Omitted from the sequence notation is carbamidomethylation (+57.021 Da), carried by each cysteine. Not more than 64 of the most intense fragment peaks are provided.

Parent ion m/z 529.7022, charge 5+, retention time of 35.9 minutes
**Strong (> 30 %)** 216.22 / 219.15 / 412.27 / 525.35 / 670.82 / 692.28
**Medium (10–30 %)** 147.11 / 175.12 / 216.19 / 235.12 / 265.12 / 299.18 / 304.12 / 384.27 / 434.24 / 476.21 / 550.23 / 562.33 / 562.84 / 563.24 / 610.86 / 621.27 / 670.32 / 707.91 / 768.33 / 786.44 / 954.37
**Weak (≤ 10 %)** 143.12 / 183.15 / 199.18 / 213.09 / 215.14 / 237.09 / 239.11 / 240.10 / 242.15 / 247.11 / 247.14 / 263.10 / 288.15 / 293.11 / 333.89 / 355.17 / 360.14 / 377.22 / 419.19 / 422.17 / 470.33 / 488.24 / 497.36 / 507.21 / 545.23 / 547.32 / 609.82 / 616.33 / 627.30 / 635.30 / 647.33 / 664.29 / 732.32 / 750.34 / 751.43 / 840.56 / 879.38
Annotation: y1 (175.12) | y3 (377.22) | y10++ (562.33) | y11++ (610.86) | y13++ (707.91) | y14++ (751.43) | b3 (299.18) | b4 (412.27) | b5 (525.35) | a4 (384.27) | a5 (497.36)
Suggested sequence: RAALLQQQPHSPPPPLRPSPVTTR (0.90)
Modifications: none; Elemental formula: C117H194N38O32; Monoisotopic mass: 2643.4721 Da; Precursor error: +0.9 ppm; Cleavages seen: 9 of 23; Protein match: Torsin-1A-interacting protein 1 (TOR1AIP1, F1N4E5); Order not fixed by the main ion series: R1-A3, Q6-H10, P15-V21

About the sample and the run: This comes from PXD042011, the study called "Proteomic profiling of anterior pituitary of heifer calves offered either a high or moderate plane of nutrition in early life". Sample organism: Bos taurus. The sample: material: anterior pituitary; treatment: high plane of nutrition; time: 21 weeks of age. Proteolytic enzyme: trypsin. The spectra come from Q Exactive HF, and fragmentation was by HCD.